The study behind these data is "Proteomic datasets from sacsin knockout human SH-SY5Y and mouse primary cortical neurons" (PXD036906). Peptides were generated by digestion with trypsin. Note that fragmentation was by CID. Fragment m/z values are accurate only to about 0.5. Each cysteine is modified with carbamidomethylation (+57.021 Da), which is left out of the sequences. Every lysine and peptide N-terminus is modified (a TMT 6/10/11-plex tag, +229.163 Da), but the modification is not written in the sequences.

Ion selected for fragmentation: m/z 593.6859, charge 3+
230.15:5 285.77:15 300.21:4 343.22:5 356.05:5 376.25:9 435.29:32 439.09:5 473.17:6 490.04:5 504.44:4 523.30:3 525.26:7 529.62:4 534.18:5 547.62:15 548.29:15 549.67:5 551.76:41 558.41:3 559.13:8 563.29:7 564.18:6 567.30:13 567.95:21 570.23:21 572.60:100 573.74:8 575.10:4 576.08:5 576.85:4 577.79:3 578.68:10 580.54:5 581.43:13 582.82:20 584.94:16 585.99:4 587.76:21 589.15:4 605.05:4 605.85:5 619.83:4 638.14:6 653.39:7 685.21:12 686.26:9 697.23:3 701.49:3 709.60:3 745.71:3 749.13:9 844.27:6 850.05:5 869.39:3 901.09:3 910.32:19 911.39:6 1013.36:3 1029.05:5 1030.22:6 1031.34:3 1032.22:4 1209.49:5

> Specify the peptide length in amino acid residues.
13 residues in total.

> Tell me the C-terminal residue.
Lysine, K.

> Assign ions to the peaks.
y1 +K	376.25
y2 +P	473.17
y3 +P	570.23
y3^2	285.77
y6 +PSD	869.39
y6^2	435.29
b7	910.32
b10 +PSD	1209.49
y8^2 or b9^2	547.62
y4 or b5	685.21
prec-H2O^3	587.76
b7 M+1	911.39

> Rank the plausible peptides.
LLGTAPQPSDPPK
Probability: 0.95
Other contenders: -

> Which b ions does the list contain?
b7 and b10.

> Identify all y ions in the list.
y1, y2, y3 and y6.

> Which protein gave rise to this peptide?
Death domain-associated protein 6 (Daxx, Q3UKR0), residues 404 to 416.